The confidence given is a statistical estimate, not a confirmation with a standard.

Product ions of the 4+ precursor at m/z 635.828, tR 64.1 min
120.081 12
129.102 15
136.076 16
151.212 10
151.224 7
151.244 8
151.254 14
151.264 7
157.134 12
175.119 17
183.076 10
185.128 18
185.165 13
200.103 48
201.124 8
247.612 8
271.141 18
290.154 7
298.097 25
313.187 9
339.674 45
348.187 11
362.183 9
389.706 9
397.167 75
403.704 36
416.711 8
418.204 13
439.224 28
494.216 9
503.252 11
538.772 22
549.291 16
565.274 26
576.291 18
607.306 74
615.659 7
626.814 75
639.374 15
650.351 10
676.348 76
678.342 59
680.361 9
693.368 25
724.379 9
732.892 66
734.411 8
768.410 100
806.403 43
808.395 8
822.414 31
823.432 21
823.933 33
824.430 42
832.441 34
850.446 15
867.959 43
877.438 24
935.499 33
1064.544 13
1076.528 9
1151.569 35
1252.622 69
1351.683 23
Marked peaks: 175.12 y1 | 418.20 y3 | 565.27 y4 | 693.37 y5 | 822.41 y6 | 935.50 y7 | 1064.54 y8 | 1151.57 y9 | 576.29 y9(2+) | 1252.62 y10 | 626.81 y10(2+) | 1351.68 y11 | 676.35 y11(2+) | 732.89 y12(2+) | 768.41 y13(2+) | 832.44 y14(2+) | 867.96 y15(2+) | 298.10 b2 | 397.17 b3 | 494.22 b4 | 247.61 b4(2+) | 607.31 b5 | 678.34 b6 | 339.67 b6(2+) | 806.40 b7 | 403.70 b7(2+) | 877.44 b8 | 439.22 b8(2+) | 503.25 b9(2+) | 1076.53 b10 | 538.77 b10(2+) | 724.38 y12-17(2+) | 823.43 y14-18(2+) | 823.93 y14-17(2+) | 650.35 a6 | 157.13 internal LA-28 | 185.13 internal LA | 200.10 internal AQ | 201.12 internal VT | 271.14 internal AQA | 313.19 internal LAQ | 120.08 immonium F | 824.43 y14-17(2+)+i
Peptide candidates:
* C[Carbamidomethyl]HVPLAQAQALVTSELEKFQDR, 0.99
Calculated mass: 2539.2853 Da | Share of listed intensity explained: 86% | Bonds covered: 19 of 21 | Taxon: Homo sapiens | Residues the ladder does not order: C1-H2, Q20-D21

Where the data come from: The sample was taken from Homo sapiens. Sample conditions: strain: HAP1; material: cells; genotype: ADO knockout, transfected with JUNB-FLAG plasmid; health: chronic myelogenous leukemia derived cell line; treatment: non-targeting control siRNA; dose: 25 nM siRNA; medium: IMDM; extract: JUNB-FLAG immunoprecipitation (Flag-Trap), Arg-C digest. How were the spectra acquired? On Orbitrap Eclipse, using HCD.